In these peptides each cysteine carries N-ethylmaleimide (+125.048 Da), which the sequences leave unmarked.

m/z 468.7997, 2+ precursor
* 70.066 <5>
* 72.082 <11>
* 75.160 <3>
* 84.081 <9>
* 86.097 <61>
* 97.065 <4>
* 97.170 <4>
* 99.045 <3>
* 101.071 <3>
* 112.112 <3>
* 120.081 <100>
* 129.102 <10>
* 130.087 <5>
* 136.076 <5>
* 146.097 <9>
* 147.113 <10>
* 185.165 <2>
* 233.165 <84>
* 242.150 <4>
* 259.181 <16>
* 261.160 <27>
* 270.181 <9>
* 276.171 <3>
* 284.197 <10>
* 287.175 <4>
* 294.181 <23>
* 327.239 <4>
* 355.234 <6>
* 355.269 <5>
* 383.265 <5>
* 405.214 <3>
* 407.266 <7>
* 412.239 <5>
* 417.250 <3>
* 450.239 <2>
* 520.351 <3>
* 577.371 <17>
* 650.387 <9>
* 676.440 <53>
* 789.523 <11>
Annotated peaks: y1 at 147.113, y2 at 294.181, y3 at 407.266, y4 at 520.351, y5 at 577.371, y6 at 676.440, y7 at 789.523, b2 at 261.160, b4 at 417.250, y1-H2O at 129.102, y1-NH3 at 130.087, y2-H2O at 276.171, a2 at 233.165, internal LVG at 270.181, internal GLI at 284.197, internal LVGL at 383.265, V immonium at 72.082, K-NH3 immonium at 84.081, L/I immonium at 86.097, F immonium at 120.081
Putative IDs:
1. FLVGLIFK: very strong
Modifications: none
Molecular formula: C49H77N9O9
Precursor error: +0.5 ppm
Intensity explained: 82%
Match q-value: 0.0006
From protein: Rough deal protein (rod, O96695)
Position in protein: 1831-1838
Species: Drosophila melanogaster
Residues the ladder does not order: none

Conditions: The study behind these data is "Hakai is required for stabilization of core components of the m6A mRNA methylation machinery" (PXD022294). Taxon: Drosophila melanogaster. The sample: strain: S2R+; material: cells; genotype: control knockdown (lacZ dsRNA). Proteins were proteolysed with trypsin. Spectra were recorded on Q Exactive Plus using HCD fragmentation.